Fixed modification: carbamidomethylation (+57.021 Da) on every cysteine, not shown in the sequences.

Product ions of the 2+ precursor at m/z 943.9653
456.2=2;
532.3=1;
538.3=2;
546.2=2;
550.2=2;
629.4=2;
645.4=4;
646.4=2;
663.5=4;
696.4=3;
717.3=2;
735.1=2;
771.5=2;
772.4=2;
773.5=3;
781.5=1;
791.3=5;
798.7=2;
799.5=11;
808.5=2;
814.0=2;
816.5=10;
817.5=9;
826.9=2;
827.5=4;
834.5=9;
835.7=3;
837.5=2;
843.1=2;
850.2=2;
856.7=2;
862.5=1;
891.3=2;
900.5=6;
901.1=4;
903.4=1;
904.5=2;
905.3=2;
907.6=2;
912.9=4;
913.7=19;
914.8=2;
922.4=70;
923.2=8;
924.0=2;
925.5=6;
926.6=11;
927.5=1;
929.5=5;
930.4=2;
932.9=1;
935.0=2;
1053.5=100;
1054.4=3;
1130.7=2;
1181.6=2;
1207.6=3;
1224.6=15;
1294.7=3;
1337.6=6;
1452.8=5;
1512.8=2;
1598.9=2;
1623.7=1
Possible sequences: {"VATYDLK[Carbamyl]PEMSAYEVK": "probable, 90%"}
Mods: carbamylation on K7
Molecular formula: C84H131N19O28S
Error: +1.5 ppm
Matched intensity: 46%
Bonds covered: 8 of 15
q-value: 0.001
Protein: 2,3-bisphosphoglycerate-independent phosphoglycerate mutase (gpmI, P39773)
Position in protein: 365-380
Assignments:
456.2=2 none;
532.3=1 none;
538.3=2 y4;
546.2=2 none;
550.2=2 b5;
629.4=2 none;
645.4=4 b6-H2O;
646.4=2 b6-H2O M+1;
663.5=4 b6;
696.4=3 y6;
717.3=2 none;
735.1=2 none;
771.5=2 none;
772.4=2 none;
773.5=3 none;
781.5=1 none;
791.3=5 none;
798.7=2 none;
799.5=11 y13-H2O^2+;
808.5=2 none;
814.0=2 none;
816.5=10 b7-H2O;
817.5=9 none;
826.9=2 none;
827.5=4 y7;
834.5=9 b7;
835.7=3 none;
837.5=2 none;
843.1=2 none;
850.2=2 none;
856.7=2 none;
862.5=1 none;
891.3=2 none;
900.5=6 none;
901.1=4 none;
903.4=1 none;
904.5=2 none;
905.3=2 none;
907.6=2 none;
912.9=4 none;
913.7=19 none;
914.8=2 none;
922.4=70 none;
923.2=8 none;
924.0=2 none;
925.5=6 none;
926.6=11 none;
927.5=1 none;
929.5=5 none;
930.4=2 none;
932.9=1 none;
935.0=2 none;
1053.5=100 y9;
1054.4=3 y9 M+1;
1130.7=2 none;
1181.6=2 none;
1207.6=3 y10-NH3;
1224.6=15 y10;
1294.7=3 none;
1337.6=6 y11;
1452.8=5 y12;
1512.8=2 b13;
1598.9=2 none;
1623.7=1 none

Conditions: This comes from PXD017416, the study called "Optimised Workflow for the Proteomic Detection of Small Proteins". Origin (species): Bacillus subtilis subsp. subtilis str. 168. Sample conditions: strain: 168 trp+; material: cells; extract: Lys-C digest; method: LTQ Orbitrap Elite, CID. Precursors were fragmented using CID. Fragments were measured at unit resolution, so match them within 0.5 m/z.